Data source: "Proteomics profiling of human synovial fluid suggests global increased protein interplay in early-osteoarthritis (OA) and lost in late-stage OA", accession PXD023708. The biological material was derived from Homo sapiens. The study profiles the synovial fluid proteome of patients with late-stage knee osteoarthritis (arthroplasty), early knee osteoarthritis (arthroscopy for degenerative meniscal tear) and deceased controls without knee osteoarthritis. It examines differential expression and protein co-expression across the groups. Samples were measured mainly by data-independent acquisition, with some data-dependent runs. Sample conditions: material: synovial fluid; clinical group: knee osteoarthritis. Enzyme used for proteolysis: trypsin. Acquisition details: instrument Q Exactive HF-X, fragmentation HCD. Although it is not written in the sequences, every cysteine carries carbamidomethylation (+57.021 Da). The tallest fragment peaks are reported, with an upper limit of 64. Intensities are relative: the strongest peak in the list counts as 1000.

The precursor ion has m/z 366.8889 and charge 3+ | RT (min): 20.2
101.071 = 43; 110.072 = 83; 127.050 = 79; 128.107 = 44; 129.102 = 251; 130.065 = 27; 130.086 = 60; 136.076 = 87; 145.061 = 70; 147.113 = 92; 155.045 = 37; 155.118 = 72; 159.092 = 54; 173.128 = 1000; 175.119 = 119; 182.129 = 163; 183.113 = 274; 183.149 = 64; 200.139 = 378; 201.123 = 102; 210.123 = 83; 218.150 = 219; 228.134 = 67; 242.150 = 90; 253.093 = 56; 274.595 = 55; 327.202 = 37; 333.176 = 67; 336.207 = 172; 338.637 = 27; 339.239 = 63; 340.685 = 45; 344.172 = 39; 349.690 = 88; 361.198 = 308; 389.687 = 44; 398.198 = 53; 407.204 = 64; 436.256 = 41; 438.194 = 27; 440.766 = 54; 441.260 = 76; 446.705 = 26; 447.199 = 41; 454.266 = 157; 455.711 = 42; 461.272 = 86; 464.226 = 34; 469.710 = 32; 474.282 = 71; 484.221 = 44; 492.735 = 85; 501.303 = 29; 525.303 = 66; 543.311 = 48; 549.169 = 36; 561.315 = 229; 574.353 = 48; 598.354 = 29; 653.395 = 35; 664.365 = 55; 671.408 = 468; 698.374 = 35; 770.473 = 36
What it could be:
1. SLQVPLKDAK 99%
Modified residues: none
Chemical formula: C49H87N13O15
Theoretical neutral mass: 1097.6445 Da
Mass error: +0.4 ppm
Matched intensity: 60%
Cleavages seen: 8 of 9
Observed mass: 1097.645 Da
Peptide ends: one end was not made by the enzyme
Peak assignments: 101.071 imm. Q, 129.102 y1-H2O, 130.086 y1-NH3, 147.113 y1, 173.128 a2, 183.113 b2-H2O, 200.139 y2-H2O, 201.123 b2, 218.150 y2, 228.134 int(QV), 242.150 int(LQ), 327.202 y6-H2O^2, 333.176 y3, 336.207 y6^2, 339.239 int(PLK), 440.766 y8-H2O^2, 441.260 b8^2, 454.266 int(PLKD), 461.272 y4, 525.303 b5, 574.353 y5, 653.395 y6-H2O, 671.408 y6, 770.473 y7